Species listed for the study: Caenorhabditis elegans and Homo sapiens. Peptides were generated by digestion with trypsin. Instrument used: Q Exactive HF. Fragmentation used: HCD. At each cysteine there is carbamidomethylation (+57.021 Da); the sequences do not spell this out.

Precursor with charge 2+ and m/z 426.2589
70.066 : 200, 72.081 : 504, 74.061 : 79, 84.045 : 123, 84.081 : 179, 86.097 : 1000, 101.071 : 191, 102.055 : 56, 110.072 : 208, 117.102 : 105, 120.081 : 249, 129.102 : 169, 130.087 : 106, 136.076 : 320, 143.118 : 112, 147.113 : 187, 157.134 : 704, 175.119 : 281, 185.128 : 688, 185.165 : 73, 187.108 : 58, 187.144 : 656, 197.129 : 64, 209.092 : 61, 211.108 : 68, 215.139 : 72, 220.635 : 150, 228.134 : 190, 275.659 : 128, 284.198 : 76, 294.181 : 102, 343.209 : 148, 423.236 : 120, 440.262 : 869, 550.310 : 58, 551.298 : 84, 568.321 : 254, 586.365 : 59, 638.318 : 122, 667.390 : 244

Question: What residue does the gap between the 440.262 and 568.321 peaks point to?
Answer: The difference is 128.059, which corresponds to glutamine (Q), residue mass 128.059.

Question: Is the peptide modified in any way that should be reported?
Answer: No modifications to list.

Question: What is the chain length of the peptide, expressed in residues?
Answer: It has 8 residues.

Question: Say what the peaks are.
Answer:
y1	175.119
y3	343.209
y4	440.262
y4 2+	220.635
y5	568.321
y6	667.390
b2	185.128
b3	284.198
y4-NH3	423.236
y5-NH3	551.298
a2	157.134
internal-VQ	228.134
immonium P	70.066
immonium V	72.081
immonium Q-NH3	84.045
immonium L/I	86.097
immonium Q	101.071

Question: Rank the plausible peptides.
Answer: ALVQPPAR
Est. probability: 0.99

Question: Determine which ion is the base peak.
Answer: m/z 86.097 corresponds to immonium L/I, i.e. the immonium ion of leucine or isoleucine.

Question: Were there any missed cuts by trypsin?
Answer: No site was missed.